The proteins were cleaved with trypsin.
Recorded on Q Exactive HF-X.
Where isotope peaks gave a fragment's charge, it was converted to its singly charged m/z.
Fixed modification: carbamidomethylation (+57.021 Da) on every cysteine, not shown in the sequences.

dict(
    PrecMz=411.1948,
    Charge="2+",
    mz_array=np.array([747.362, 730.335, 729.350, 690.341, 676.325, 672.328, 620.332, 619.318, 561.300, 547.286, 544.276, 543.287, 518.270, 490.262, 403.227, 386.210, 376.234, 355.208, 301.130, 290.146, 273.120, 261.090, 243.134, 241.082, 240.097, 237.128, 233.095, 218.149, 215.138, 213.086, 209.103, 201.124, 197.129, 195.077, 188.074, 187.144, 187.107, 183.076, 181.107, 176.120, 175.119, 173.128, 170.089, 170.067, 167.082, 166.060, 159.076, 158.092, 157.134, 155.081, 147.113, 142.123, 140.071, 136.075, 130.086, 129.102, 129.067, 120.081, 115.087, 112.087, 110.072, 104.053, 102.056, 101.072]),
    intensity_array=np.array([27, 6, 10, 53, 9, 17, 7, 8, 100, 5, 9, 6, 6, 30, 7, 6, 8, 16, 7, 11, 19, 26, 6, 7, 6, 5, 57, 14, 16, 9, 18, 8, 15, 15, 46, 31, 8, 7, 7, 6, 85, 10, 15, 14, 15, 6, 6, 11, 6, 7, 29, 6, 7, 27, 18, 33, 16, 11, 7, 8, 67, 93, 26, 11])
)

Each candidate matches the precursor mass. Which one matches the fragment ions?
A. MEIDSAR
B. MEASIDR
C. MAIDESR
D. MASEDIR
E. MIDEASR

B, sequence MEASIDR. Matched b and y ions stand at 4 for A, 7 for B, 2 for C, 3 for D and 2 for E.

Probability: 99%
Fragment ions: y5 (561.300), imm M (104.053), y1 (175.119), a2 (233.095), y6 (690.341), y4 (490.262), imm E (102.056), b2 (261.090), y2-NH3 (273.120), y6-H2O (672.328), y1-NH3 (158.092), y2 (290.146), int(SI-CO) (173.128), y5-NH3 (544.276), imm R-NH3 (112.087), int(SI) (201.124), y3 (403.227), y1 iso1 (176.120), int(AS) (159.076), y5-H2O (543.287)